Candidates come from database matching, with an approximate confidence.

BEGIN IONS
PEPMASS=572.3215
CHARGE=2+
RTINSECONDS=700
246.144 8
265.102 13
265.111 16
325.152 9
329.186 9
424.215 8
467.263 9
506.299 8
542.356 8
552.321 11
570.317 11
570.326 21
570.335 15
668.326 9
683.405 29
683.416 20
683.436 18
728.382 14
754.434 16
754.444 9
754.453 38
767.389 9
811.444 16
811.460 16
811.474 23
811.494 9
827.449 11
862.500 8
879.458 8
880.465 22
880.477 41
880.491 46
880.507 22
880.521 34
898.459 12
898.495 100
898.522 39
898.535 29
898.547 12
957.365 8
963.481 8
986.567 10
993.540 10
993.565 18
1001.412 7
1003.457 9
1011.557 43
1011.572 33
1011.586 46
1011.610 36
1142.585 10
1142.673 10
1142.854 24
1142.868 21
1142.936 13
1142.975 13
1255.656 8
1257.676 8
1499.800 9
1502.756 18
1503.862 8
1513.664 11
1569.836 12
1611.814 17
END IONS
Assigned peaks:
- 246.14: y2
- 570.33: b6
- 683.41: b7
- 754.44: b8
- 811.47: b9
- 898.50: b10
- 1011.59: b11
- 506.30: b11(2+)
- 552.32: b6-H2O
- 880.49: b10-H2O
- 993.57: b11-H2O
- 329.19: IAGS internal
Peptide matches: {"KPGSTVIAGSIN": "99%"}
Intensity explained: 28%
Bonds covered: 6 of 11
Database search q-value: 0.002

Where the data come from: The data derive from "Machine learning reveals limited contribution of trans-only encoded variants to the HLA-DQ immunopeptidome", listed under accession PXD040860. The biological source of the sample is Homo sapiens. Prep note: protease digestion skipped. Run on TripleTOF 5600.